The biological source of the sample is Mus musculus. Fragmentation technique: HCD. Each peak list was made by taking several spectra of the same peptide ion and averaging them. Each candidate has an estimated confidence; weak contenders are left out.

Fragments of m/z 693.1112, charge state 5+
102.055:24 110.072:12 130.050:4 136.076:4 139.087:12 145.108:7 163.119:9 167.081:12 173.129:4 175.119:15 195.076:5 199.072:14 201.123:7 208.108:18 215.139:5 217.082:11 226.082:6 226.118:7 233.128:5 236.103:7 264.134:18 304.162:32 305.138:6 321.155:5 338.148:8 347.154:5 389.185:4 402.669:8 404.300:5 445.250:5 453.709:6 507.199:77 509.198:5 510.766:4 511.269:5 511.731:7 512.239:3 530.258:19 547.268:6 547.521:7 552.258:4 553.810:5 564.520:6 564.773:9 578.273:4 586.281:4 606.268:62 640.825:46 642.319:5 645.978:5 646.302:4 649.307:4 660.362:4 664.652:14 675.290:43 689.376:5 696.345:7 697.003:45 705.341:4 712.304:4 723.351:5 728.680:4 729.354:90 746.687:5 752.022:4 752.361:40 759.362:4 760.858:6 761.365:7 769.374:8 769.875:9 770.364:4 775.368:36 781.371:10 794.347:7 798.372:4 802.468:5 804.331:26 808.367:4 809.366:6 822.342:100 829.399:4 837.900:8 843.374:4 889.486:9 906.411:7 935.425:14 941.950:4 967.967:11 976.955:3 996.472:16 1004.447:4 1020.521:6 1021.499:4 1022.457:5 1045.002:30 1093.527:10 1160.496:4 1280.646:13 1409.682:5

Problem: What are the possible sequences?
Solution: (itraq4)-C(cam)SDVSELSSS(ph)PPGPYHQEPYMSK(itraq4)PEER
Certainty: 85%
Other possibilities: (itraq4)-C(cam)SDVSELSS(ph)SPPGPYHQEPYMSK(itraq4)PEER [15%]

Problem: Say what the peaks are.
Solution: 102.055 is imm E | 110.072 is imm H | 136.076 is imm Y | 145.108 is tag ion | 173.129 is int. LS-CO | 175.119 is y1+ | 199.072 is int. SE-H2O | 201.123 is int. LS | 217.082 is int. SE | 304.162 is y2+ | 305.138 is b1+ | 445.250 is y6++ | 507.199 is b3+ | 510.766 is y7++ | 511.269 is y7++ isotope | 512.239 is y4-H2O+ | 530.258 is y4+ | 552.258 is int. PGPYH | 578.273 is a4+ | 606.268 is b4+ | 640.825 is y9++ | 649.307 is int. PPGPYH | 664.652 is y15+++ | 675.290 is b5-H2O+ | 696.345 is y10-H2O++ | 697.003 is y16+++ | 705.341 is y10++ | 729.354 is y17+++ | 760.858 is y11-NH3++ | 761.365 is y11-NH3++ isotope | 769.374 is y11++ | 769.875 is y11++ isotope | 770.364 is y11++ 2nd isotope | 794.347 is a6+ | 804.331 is b6-H2O+ | 822.342 is b6+ | 829.399 is y12-NH3++ | 837.900 is y12++ | 889.486 is y6+ | 935.425 is b7+ | 967.967 is y14++ | 996.472 is y15++ | 1004.447 is b8-H2O+ | 1020.521 is y7+ | 1022.457 is b8+ | 1045.002 is y16++ | 1093.527 is y17++ | 1280.646 is y9+ | 1409.682 is y10+

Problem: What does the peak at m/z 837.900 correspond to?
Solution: The peak at m/z 837.900 is the ion y12++, which here means the last 12 residues (HQEPYMSKPEER), charge 2+.

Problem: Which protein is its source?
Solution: 5'-AMP-activated protein kinase subunit beta-1 (Prkab1, Q9R078), residues 173 to 199.